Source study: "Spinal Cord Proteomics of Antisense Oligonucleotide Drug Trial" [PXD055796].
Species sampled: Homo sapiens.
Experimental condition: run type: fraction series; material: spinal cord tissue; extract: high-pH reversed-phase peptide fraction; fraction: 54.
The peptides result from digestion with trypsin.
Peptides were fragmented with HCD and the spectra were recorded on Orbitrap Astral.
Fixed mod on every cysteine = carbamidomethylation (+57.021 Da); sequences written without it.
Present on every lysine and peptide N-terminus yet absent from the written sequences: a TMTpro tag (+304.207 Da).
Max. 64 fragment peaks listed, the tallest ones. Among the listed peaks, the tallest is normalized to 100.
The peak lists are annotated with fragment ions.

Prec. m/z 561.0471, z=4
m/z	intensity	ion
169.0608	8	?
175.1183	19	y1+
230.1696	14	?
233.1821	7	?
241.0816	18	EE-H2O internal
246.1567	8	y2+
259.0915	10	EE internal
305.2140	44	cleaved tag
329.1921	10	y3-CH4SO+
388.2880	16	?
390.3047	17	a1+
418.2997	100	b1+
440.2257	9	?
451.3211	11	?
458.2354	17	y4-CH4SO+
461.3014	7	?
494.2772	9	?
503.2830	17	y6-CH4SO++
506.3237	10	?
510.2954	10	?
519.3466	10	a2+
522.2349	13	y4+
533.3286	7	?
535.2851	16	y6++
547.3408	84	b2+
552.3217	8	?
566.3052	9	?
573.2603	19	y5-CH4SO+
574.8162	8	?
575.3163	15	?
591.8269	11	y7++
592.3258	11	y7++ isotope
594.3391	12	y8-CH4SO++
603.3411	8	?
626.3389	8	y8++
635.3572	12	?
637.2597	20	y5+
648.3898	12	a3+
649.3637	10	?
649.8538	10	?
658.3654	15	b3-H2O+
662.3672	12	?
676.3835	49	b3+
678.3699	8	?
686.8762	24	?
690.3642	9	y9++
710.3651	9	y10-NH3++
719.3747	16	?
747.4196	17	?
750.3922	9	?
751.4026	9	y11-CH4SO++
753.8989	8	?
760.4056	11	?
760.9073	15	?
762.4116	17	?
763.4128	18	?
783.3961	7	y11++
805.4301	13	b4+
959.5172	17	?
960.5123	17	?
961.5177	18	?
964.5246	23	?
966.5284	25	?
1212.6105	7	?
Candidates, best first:
1) LEEEGQS(-18.01)LKDEM(+15.99)AR - high, 90%
Modifications: dehydration on S7 and oxidation on M12 | Molecular formula: C82[13C]14H159N21[15N]4O33S | Precursor mass error: -0.5 ppm | Matched intensity: 57% | Observed mass: 2240.159 Da | Order not fixed by the main ion series: E11-M12